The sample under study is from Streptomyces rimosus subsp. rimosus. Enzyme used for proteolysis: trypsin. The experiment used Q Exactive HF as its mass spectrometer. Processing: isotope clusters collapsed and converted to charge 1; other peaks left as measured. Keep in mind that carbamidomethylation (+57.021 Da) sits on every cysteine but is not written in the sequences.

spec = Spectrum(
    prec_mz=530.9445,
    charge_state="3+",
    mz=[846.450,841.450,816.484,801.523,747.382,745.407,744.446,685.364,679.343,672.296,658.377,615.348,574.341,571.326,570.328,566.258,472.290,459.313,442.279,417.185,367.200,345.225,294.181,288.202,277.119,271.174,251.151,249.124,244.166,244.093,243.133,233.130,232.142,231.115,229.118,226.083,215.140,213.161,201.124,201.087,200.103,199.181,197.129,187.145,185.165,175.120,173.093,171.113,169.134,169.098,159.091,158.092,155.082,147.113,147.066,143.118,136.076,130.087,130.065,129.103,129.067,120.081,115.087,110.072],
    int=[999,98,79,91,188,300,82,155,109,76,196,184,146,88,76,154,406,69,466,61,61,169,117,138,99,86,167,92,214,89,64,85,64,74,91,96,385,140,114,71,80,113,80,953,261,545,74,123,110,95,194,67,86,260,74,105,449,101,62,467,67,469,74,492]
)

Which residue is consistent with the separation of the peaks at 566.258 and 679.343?
The gap comes to 113.085. The residue that fits is leucine or isoleucine (L/I), residue mass 113.084.

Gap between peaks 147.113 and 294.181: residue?
Subtraction gives 147.068, which matches the residue mass of phenylalanine (F) (147.068).

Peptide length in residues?
It contains 14 residues.

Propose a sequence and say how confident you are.
LHEEGIAGDVYLFK
Conf.: high

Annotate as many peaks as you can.
y1 147.113
y2 294.181
y4 570.328
y7 841.450
b2 251.151
b5 566.258
b6 679.343
y1-H2O 129.103
y1-NH3 130.087
AGD internal 244.093
imm(H) 110.072
imm(F) 120.081
imm(Y) 136.076

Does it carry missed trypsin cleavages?
No missed cleavages.